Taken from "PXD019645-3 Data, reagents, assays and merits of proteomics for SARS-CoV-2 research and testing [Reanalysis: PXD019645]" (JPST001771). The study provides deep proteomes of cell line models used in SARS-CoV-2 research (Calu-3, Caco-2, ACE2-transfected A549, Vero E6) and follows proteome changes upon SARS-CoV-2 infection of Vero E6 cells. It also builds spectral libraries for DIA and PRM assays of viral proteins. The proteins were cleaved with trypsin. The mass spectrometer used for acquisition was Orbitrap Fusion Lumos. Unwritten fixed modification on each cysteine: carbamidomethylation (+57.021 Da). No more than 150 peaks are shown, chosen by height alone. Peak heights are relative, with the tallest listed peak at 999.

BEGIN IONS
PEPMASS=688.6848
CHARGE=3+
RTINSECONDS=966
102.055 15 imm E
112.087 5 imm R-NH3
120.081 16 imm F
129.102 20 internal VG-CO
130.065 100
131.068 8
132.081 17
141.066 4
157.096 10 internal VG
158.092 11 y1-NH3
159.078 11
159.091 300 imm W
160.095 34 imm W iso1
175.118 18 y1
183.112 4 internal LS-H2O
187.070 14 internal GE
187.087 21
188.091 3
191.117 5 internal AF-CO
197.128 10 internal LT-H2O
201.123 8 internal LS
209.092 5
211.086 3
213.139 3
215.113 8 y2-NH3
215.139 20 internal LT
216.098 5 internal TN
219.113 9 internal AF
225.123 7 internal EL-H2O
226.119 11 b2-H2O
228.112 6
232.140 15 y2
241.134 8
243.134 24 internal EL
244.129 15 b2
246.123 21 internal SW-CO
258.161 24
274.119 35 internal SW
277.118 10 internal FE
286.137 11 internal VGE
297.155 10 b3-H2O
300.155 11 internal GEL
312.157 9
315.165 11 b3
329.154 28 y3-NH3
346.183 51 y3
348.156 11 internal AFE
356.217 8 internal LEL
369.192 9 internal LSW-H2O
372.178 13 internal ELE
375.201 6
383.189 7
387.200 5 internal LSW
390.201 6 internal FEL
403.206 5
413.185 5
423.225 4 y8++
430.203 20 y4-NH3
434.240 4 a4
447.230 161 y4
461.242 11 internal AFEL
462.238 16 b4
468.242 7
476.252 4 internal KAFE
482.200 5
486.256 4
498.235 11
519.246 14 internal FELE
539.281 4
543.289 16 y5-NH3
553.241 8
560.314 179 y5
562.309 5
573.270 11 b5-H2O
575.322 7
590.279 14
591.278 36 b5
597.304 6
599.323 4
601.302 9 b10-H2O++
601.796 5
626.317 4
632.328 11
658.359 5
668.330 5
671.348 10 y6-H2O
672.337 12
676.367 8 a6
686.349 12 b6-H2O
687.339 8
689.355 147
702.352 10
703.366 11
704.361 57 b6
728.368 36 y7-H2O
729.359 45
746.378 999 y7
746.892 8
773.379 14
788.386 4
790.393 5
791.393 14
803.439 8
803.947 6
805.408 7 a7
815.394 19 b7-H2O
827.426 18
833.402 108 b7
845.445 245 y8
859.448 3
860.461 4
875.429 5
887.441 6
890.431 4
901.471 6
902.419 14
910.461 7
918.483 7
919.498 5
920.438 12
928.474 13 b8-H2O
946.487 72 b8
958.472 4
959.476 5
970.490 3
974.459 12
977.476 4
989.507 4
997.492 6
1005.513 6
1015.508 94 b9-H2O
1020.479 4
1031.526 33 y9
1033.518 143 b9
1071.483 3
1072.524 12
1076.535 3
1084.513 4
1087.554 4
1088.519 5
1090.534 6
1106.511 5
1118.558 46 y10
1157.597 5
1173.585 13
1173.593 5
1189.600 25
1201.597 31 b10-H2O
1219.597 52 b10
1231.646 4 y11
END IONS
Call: DKAFELELSWVGELTNGR [about even, 50%] / DKAFELELSWVGEITNGR [about even, 50%]
These differ only by I and L, which have the same mass.
Neutral mass: 2063.033 Da